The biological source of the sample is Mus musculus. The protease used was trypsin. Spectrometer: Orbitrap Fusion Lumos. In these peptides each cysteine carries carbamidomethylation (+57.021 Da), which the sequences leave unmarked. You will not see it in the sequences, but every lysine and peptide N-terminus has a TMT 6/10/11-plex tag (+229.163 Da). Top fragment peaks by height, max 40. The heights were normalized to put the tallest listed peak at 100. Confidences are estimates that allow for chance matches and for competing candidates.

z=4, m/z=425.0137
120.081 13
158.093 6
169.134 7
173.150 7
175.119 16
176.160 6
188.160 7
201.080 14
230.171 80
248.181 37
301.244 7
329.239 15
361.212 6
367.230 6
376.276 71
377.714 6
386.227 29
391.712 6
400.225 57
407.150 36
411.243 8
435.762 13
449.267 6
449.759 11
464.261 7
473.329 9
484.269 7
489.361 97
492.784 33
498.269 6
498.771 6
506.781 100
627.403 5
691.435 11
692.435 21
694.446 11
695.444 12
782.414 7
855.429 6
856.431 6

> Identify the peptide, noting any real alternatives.
- HRFEVNPVLK	confident

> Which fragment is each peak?
120.081: imm(F) | 230.171: intact tag | 367.230: b1 | 376.276: y1 | 391.712: b4-NH3²⁺ | 400.225: b4²⁺ | 449.759: b5²⁺ | 489.361: y2 | 498.269: b6-NH3²⁺ | 498.771: b6-NH3²⁺ iso1 | 506.781: b6²⁺ | 782.414: b4-NH3

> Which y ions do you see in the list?
y1 and y2.

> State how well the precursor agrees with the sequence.
The deviation from the calculated m/z of 425.0120 is +3.9 ppm.

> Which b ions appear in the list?
b1, b4, b5 and b6.

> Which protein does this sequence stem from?
CTP synthase 1 (Ctps1, P70698), residues 480 to 489.